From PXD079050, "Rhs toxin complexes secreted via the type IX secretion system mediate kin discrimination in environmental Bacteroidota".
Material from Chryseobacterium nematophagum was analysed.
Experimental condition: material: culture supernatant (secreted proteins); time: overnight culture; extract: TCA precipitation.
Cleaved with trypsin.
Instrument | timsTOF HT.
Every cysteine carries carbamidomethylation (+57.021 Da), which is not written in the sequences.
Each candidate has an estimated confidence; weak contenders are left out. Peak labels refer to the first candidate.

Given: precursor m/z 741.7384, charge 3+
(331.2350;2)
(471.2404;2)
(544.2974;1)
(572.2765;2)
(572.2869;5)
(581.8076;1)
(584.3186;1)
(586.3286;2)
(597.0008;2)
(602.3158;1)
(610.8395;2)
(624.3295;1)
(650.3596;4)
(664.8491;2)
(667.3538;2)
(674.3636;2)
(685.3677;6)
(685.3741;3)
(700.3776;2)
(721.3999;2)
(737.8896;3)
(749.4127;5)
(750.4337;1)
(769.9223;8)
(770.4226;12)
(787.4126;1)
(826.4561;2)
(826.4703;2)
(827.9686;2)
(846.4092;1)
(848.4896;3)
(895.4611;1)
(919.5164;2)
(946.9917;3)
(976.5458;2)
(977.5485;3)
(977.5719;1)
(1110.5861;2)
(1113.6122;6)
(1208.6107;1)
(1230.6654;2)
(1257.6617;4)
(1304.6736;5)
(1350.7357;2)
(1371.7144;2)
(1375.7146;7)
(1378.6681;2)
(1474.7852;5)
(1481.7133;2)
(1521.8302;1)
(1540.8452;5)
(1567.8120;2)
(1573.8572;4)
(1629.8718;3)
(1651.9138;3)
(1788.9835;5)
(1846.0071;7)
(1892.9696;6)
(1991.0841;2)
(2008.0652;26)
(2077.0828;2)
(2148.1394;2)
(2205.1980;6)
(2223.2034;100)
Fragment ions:
* 331.24 = y3+ +LAK
* 650.36 = y6+ +GFD
* 749.41 = y7+ +V
* 848.49 = y8+ +V
* 919.52 = y9+ +A
* 976.55 = y10+ +G
* 1113.61 = y11+ +H
* 1257.66 = y13+ +SG
* 664.85 = y14++ +A
* 721.40 = y15++ +L
* 769.92 = y16++ +P
* 1651.91 = y17+ +I
* 826.46 = y17++
* 1788.98 = y18+ +H
* 1846.01 = y19+ +G
* 572.29 = b5+
* 685.37 = b6+ +I
* 1110.59 = b11+
* 624.33 = b12++ +H
* 1304.67 = b13+ +G
* 1375.71 = b14+ +A
* 1474.79 = b15+ +V
* 737.89 = b15++
* 1573.86 = b16+ +V
* 787.41 = b16++
* 1892.97 = b19+ +GFD
* 946.99 = b19++
* 2077.08 = b21+ +LA
* 1521.83 = y16-NH3+
* 1991.08 = y20-H2O+
* 667.35 = b6-H2O+
* 2223.20 = parent+
* 770.42 = y16++ isotope
Sequence: TLYGHIPLASGHGAVVGFDLAK (confidence 0.99)
Modifications: none
Formula: C103H159N27O28
Calculated mass: 2222.1848 Da
Cleavages seen: 15 of 21